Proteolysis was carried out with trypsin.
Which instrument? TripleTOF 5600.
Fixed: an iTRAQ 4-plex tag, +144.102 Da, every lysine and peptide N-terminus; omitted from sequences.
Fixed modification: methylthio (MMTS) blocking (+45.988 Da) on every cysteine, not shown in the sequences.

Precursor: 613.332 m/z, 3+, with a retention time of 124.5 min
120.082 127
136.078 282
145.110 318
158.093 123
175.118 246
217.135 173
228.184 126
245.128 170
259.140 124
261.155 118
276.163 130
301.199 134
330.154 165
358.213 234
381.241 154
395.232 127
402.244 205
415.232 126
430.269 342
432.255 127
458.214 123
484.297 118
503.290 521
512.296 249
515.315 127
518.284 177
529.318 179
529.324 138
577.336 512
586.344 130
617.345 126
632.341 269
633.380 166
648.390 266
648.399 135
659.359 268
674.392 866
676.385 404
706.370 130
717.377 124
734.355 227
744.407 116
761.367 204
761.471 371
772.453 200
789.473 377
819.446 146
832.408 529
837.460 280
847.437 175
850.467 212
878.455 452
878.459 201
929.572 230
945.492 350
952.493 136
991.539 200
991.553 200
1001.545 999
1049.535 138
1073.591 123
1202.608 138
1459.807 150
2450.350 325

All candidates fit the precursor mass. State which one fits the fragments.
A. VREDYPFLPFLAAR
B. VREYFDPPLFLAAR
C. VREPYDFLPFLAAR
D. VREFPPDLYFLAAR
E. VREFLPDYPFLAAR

Option: E; peptide: VREFLPDYPFLAAR. Matched b and y fragment ions: 5 for A, 4 for B, 5 for C, 5 for D and 11 for E.

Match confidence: confident, 99%
Peak annotations:
120.082 immonium F
136.078 immonium Y
145.110 whole tag
158.093 y1-NH3+
175.118 y1+
358.213 internal-FLP
395.232 b5++
430.269 y4+
512.296 b3-NH3+
529.324 b3+
577.336 y5+
648.390 a4+
659.359 b4-NH3+
674.392 y6+
676.385 b4+
761.471 a5+
772.453 b5-NH3+
789.473 b5+
837.460 y7+
952.493 y8+
1001.545 b7+
1049.535 y9+